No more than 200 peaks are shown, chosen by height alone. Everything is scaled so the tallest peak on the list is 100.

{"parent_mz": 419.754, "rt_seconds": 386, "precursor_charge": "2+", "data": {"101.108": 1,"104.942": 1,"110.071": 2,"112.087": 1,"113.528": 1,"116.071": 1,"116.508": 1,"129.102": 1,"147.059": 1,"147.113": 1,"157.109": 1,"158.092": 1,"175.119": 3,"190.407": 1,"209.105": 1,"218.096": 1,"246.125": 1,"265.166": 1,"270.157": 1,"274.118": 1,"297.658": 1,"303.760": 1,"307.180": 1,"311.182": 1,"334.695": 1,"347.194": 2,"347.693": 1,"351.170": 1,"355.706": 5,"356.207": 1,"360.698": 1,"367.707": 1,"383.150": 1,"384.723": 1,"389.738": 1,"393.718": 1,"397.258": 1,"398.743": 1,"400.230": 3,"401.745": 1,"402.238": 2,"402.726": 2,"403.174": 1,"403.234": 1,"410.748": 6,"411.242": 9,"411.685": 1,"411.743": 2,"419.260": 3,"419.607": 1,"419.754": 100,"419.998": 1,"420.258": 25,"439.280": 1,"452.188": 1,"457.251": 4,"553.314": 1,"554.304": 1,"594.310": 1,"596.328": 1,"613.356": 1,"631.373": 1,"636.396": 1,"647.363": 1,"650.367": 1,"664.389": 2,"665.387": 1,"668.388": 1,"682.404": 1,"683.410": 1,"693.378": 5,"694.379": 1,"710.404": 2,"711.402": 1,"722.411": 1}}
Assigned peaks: a1 (101.11), imm. R-NH3 (112.09), y1-H2O (157.11), y1-NH3 (158.09), y1 (175.12), b3-H2O (265.17), y5-NH3 2+ (270.16), y6 2+ (307.18), int. PGR (311.18), y7-NH3 2+ (347.19), y7-NH3 2+ isotope (347.69), y7 2+ (355.71), y7 2+ isotope (356.21), y4 (400.23), precursor-H2O 2+ (410.75), precursor-NH3 2+ (411.24), precursor-NH3 2+ isotope (411.74), precursor 2+ (419.75), precursor 2+ isotope (420.26), b4 (439.28), y6-NH3 (596.33), y6 (613.36), a7 (636.40), b7-NH3 (647.36), b7 (664.39), b7 isotope (665.39), y7-NH3 (693.38), y7-NH3 isotope (694.38), y7 (710.40), y7 isotope (711.40)
Matches:
1) KPGRPGAR, probability 0.90
Mods: none
Monoisotopic mass: 837.4933 Da
Bond coverage: 4 of 7
Source protein: Small ribosomal subunit protein uS9 (rpsI, B2URH5)
Position in protein: 116-123
Species: Akkermansia muciniphila
Observed mass: 837.493 Da

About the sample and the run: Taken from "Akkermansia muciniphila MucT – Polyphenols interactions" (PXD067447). Species of origin: Akkermansia muciniphila ATCC BAA-835. Sample details: strain: MucT (ATCC BAA-835); material: cells; medium: basal medium; treatment: vehicle control; time: 12 h. The enzyme used for digestion was trypsin. Fragmentation by HCD; spectra measured on Orbitrap Exploris 480.